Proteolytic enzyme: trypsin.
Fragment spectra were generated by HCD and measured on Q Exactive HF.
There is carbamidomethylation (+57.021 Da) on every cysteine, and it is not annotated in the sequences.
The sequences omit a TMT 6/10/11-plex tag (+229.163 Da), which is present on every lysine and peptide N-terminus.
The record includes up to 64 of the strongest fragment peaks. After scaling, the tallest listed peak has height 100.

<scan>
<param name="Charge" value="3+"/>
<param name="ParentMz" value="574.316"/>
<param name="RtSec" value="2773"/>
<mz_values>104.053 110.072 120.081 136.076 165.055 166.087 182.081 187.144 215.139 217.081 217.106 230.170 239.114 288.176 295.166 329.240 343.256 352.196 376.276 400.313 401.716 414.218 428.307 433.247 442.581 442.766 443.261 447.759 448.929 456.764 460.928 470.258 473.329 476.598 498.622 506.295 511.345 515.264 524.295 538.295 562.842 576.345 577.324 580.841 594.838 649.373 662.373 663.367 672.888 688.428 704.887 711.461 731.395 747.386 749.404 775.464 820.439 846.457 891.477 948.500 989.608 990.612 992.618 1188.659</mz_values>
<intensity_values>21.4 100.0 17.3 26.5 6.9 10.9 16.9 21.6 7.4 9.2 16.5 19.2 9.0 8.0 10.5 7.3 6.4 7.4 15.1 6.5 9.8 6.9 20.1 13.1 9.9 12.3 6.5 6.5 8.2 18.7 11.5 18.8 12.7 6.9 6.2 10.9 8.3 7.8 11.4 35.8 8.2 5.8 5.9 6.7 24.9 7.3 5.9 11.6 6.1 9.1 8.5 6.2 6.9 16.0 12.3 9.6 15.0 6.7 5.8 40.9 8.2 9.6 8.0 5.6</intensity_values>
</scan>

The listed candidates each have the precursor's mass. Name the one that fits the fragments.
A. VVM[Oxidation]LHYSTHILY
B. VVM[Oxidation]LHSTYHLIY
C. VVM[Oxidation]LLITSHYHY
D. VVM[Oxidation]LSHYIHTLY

Which one? D, VVM[Oxidation]LSHYIHTLY. b and y ions that find a matching peak: 6 for A, 6 for B, 4 for C and 11 for D.

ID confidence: very high, 99%
Interpreted peaks: {"104.053": "M immonium", "110.072": "H immonium", "136.076": "Y immonium", "182.081": "y1", "187.144": "int. TL-CO", "215.139": "int. TL", "230.170": "tag ion", "239.114": "int. HT", "295.166": "y2", "329.240": "b1", "352.196": "int. IHT", "400.313": "a2", "414.218": "int. HYI", "428.307": "b2", "447.759": "b6-H2O++", "456.764": "b6++", "511.345": "b3-CH4SO", "515.264": "y4-H2O", "538.295": "b7++", "594.838": "b8++", "663.367": "b9++", "688.428": "b4", "704.887": "b10-H2O++", "711.461": "b5-CH4SO", "775.464": "b5", "1188.659": "b8"}